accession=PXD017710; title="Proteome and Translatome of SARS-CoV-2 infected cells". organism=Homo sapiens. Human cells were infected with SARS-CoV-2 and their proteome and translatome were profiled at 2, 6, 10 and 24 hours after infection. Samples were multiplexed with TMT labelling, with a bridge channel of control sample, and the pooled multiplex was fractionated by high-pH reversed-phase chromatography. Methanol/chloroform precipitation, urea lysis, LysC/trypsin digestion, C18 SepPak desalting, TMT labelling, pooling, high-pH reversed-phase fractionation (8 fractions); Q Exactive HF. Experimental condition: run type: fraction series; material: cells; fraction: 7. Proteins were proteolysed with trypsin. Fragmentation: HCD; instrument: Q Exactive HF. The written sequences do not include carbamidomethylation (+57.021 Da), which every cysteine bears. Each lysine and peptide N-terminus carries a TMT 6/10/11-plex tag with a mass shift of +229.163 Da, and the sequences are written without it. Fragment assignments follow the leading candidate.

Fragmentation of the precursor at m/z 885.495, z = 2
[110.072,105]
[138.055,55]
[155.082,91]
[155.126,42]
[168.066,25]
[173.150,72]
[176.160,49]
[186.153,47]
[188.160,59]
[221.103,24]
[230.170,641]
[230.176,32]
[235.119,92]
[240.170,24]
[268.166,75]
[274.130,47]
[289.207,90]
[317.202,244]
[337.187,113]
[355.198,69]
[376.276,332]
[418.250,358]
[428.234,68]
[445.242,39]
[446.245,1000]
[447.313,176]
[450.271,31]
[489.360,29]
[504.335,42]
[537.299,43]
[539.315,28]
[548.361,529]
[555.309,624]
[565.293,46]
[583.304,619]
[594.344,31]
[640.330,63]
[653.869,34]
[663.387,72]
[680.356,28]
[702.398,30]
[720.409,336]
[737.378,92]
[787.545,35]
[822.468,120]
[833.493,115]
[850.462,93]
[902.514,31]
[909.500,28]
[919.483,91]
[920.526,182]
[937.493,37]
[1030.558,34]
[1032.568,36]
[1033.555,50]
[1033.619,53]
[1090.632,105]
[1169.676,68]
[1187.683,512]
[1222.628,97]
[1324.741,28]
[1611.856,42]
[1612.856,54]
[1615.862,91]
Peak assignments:
376.276 y1+ +K
447.313 y2+ +A
548.361 y3+ +T
663.387 y4+ +D
720.409 y5+ +G
833.493 y6+ +I
920.526 y7+ +S
1090.632 y9+ +GL
1187.683 y10+ +P
594.344 y10++
1324.741 y11+ +H
317.202 b1+ +S
446.245 b2+ +E
583.304 b3+ +H
680.356 b4+ +P
737.378 b5+ +G
850.462 b6+ +L
937.493 b7+ +S
1222.628 b10+ +IGD
702.398 y5-H2O+
902.514 y7-H2O+
1169.676 y10-H2O+
653.869 y11-H2O++
428.234 b2-H2O+
565.293 b3-H2O+
919.483 b7-H2O+
1032.568 b8-H2O+
289.207 a1+
418.250 a2+
555.309 a3+
822.468 a6+
909.500 a7+
155.082 int PG
235.119 int HP
268.166 int PGL
355.198 int PGLS
110.072 immonium H
230.170 intact tag
Call: SEHPGLSIGDTAK
Certainty: very high, 99%
Calculated monoisotopic mass: 1768.9725 Da | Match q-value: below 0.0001 | From protein: High mobility group protein B2 (HMGB2, P26583) | Protein positions: 115-127 | Measured neutral mass: 1768.975 Da | Order not fixed by the main ion series: none